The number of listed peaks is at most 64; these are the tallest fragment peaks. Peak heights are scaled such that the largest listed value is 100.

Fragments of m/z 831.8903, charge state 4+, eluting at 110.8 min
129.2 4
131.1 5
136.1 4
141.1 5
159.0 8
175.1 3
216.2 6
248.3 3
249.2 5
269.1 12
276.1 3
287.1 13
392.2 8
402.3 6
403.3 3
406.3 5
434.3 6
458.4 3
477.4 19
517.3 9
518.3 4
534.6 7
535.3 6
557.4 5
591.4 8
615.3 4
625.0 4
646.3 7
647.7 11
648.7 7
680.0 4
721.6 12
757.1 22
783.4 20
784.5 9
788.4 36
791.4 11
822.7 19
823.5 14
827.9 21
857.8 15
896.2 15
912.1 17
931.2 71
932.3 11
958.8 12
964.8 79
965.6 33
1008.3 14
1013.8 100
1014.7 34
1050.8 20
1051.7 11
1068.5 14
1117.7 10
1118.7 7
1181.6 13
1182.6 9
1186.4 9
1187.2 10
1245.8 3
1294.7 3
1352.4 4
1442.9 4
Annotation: 131.1 = a2, 136.1 = Imm-Y, 141.1 = b2-H2O, 159.0 = b2, 175.1 = y1, 269.1 = b3-H2O, 287.1 = b3, 392.2 = y6^2, 402.3 = y3, 406.3 = a4, 434.3 = b4, 477.4 = y8^2, 517.3 = y4, 518.3 = y4 iso1, 534.6 = y9^2, 535.3 = b5, 591.4 = y10^2, 646.3 = y5, 647.7 = y11^2, 721.6 = y12^2, 757.1 = y13^2, 783.4 = y6, 784.5 = y6 iso1, 791.4 = y20^3, 822.7 = y14^2, 857.8 = y22^3, 896.2 = y15^2, 912.1 = y23^3, 964.8 = y25^3, 1013.8 = y26^3, 1068.5 = y9, 1117.7 = y19^2, 1181.6 = y10, 1182.6 = y10 iso1, 1186.4 = y20^2 or b21^2, 1294.7 = y11
Candidate peptides:
1. ASQFTGYAQHDAQEFMAFLLDGLHEDLNR [99%]
Mods: none
Chemical formula: C147H214N40O47S
Calculated monoisotopic mass: 3323.5306 Da
Error: +0.5 ppm
Explained intensity: 60%
Bonds covered: 21 of 28
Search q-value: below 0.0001
Protein match: Ubiquitin carboxyl-terminal hydrolase 19 (Usp19, Q3UJD6)
Location: 620-648
Neutral mass: 3323.532 Da

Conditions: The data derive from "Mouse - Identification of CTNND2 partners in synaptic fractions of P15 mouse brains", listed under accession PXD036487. Source organism: Mus musculus. Experimental condition: strain: Swiss; material: brain synaptic membrane fraction; time: postnatal day 15. Digestion was done with trypsin. Data were collected with HCD fragmentation on Orbitrap Fusion. Expect fragment mass errors of up to 0.5 m/z.